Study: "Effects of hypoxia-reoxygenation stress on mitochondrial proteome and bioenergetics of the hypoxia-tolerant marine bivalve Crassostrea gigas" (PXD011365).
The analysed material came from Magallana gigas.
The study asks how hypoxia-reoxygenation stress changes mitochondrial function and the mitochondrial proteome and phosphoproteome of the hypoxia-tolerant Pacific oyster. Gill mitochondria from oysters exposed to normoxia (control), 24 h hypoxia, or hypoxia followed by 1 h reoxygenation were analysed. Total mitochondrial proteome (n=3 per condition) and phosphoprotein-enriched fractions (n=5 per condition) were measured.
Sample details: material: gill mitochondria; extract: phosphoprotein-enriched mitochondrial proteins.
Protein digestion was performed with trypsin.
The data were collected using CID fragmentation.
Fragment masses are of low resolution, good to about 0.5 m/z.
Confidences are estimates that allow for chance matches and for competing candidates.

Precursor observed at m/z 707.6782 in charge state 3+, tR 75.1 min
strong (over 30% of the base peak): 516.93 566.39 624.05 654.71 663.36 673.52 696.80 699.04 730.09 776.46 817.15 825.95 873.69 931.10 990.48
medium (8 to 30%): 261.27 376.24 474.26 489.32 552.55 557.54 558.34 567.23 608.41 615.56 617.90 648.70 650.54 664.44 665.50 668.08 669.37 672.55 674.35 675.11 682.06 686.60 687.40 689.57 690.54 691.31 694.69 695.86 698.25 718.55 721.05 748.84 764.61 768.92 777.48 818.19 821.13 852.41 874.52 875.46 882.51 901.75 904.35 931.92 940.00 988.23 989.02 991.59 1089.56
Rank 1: YRPTEEQQVDVLC[Propionamide]IDNK (confidence 0.90)
Mods: propionamide on C13
Matched intensity: 48%
Bonds covered: 11 of 16
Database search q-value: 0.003
Precursor neutral mass: 2120.013 Da
What each peak is: 261.27 = y2, 376.24 = y3, 489.32 = y4, 663.36 = y5, 776.46 = y6, 990.48 = y8, 1089.56 = y9, 901.75 = y15^2, 904.35 = b7, 516.93 = b8^2, 566.39 = b9^2, 624.05 = b10^2, 730.09 = b12^2, 817.15 = b13^2, 873.69 = b14^2, 931.10 = b15^2, 988.23 = b16^2, 673.52 = y11^2 or b11^2, 664.44 = y5+i, 777.48 = y6+i, 991.59 = y8+i